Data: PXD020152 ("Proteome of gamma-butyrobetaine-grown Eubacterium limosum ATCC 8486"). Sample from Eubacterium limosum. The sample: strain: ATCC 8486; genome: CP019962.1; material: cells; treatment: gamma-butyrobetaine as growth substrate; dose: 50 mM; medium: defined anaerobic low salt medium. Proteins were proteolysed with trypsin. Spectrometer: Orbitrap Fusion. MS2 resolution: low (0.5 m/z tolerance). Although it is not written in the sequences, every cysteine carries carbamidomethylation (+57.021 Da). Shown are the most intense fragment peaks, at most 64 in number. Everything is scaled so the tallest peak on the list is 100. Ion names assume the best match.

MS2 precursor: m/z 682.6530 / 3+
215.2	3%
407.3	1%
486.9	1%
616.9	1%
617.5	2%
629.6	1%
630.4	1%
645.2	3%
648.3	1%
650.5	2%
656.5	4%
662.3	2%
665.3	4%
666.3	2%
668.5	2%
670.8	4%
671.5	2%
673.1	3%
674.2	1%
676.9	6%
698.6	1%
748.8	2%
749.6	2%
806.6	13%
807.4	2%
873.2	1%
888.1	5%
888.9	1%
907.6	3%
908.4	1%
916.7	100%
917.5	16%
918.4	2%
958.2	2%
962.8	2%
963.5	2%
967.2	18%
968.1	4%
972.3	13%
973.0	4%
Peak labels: [(215.2, "b2"), (645.2, "y17^3+"), (676.9, "precursor-H2O^3+"), (748.8, "y13^2+"), (806.6, "y14^2+"), (888.1, "y15^2+"), (907.6, "y16-H2O^2+"), (916.7, "y16^2+"), (967.2, "y17^2+"), (972.3, "y9")]
ID: LTGYDTYFLTGTDEHGQK [almost certain, 99%]
Precursor error: -0.3 ppm; Explained intensity: 69%; Cleavages seen: 6 of 17; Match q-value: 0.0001; From protein: Methionine--tRNA ligase (metG, A0AAC9QRZ1); Position in protein: 40-57; Organism: Eubacterium limosum